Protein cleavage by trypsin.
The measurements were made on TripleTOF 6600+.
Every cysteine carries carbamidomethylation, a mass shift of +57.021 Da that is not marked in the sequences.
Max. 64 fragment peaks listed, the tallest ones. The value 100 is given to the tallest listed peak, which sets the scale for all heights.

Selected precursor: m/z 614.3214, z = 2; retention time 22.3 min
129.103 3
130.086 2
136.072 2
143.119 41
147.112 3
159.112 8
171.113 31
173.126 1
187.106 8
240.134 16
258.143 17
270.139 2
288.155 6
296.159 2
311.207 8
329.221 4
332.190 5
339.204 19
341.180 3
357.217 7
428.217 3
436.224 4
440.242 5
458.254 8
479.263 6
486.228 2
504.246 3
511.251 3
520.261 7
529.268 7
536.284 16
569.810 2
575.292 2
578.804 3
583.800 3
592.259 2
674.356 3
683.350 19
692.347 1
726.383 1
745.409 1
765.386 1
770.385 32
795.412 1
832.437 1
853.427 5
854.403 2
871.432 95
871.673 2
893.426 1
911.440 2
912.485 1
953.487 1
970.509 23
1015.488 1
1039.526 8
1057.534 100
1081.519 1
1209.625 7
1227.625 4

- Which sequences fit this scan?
  AVSVTSFGFGQK
Chance of being right: 99%

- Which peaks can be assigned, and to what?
  129.103 (y1-H2O); 130.086 (y1-NH3); 143.119 (a2); 147.112 (y1); 159.112 (int(VS-CO)); 171.113 (b2); 187.106 (int(VS)); 240.134 (b3-H2O); 258.143 (b3); 288.155 (int(SVT)); 329.221 (a4); 332.190 (y3); 339.204 (b4-H2O); 357.217 (b4); 436.224 (y8^2); 440.242 (b5-H2O); 458.254 (b5); 479.263 (y4); 520.261 (y10-H2O^2); 529.268 (y10^2); 536.284 (y5); 578.804 (y11^2); 674.356 (b7-H2O); 683.350 (y6); 770.385 (y7); 853.427 (y8-H2O); 854.403 (y8-NH3); 871.432 (y8); 953.487 (b10); 970.509 (y9); 1039.526 (y10-H2O); 1057.534 (y10); 1081.519 (b11)

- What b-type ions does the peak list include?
  b2, b3, b4, b5, b10 and b11.

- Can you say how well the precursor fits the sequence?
  The m/z calculates to 614.3220, so the error is -1.1 ppm.